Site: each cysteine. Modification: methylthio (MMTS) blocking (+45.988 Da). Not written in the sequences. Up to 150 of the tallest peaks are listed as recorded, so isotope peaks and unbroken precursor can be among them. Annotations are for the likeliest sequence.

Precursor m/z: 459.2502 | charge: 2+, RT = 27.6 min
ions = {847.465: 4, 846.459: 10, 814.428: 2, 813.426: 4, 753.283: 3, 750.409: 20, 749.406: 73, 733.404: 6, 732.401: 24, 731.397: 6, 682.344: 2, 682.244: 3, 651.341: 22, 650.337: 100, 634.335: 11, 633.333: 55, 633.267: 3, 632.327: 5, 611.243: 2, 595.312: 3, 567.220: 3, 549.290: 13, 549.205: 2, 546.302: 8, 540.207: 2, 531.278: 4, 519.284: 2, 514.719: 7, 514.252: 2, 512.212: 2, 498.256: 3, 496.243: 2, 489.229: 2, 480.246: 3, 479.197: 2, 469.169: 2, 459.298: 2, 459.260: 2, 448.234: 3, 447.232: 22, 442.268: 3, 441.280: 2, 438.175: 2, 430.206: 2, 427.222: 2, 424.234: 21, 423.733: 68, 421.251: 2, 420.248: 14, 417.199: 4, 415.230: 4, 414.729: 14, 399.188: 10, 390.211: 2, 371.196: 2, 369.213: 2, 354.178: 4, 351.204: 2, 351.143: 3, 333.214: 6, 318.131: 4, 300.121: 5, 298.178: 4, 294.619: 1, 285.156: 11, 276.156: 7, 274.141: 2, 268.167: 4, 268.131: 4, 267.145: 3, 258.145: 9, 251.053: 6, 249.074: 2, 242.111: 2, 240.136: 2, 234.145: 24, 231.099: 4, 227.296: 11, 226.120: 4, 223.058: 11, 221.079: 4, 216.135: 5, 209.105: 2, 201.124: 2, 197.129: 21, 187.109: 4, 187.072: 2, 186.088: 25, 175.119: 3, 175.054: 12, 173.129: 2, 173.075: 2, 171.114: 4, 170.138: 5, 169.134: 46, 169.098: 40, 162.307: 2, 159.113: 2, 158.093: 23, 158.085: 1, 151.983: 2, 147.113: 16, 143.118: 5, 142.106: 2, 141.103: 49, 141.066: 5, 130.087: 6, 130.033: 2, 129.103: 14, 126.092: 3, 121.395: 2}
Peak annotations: 129.103 is y1-H2O, 130.087 is y1-NH3, 141.103 is a2, 142.106 is a2 13C, 147.113 is y1, 159.113 is internal SV-CO, 169.098 is b2, 169.134 is internal PV-CO, 170.138 is internal PV-CO 13C, 173.129 is internal VT-CO, 187.109 is internal SV, 197.129 is internal PV, 201.124 is internal VT, 216.135 is y2-H2O, 231.099 is internal TE, 234.145 is y2, 268.167 is b3, 274.141 is internal SVS, 298.178 is internal PVT, 300.121 is internal TES-H2O, 318.131 is internal TES, 333.214 is y3, 351.204 is b4-H2O, 369.213 is b4, 414.729 is y8-H2O++, 415.230 is y8-H2O++ 13C, 417.199 is internal VTES, 420.248 is y4, 421.251 is y4 13C, 423.733 is y8++, 424.234 is y8++ 13C, 427.222 is internal PVTE, 480.246 is b5-H2O, 498.256 is b5, 514.252 is internal PVTES, 531.278 is y5-H2O, 549.290 is y5, 632.327 is y6-H2O, 650.337 is y6, 651.341 is y6 13C, 731.397 is y7-H2O, 749.406 is y7, 750.409 is y7 13C, 846.459 is y8, 847.465 is y8 13C
Peptide matches:
1. APVTESVSK, 99%
Mods: none; Molecular formula: C39H68N10O15; Monoisotopic mass: 916.4866 Da; Precursor error: -0.8 ppm; Matched intensity: 64%; Backbone bonds with an ion: 8 of 8; Order taken from the database: none

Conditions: Organism of origin: Arabidopsis thaliana. Peptides were produced with trypsin as the protease. MS instrument: Orbitrap Exploris 480 | fragmentation: HCD.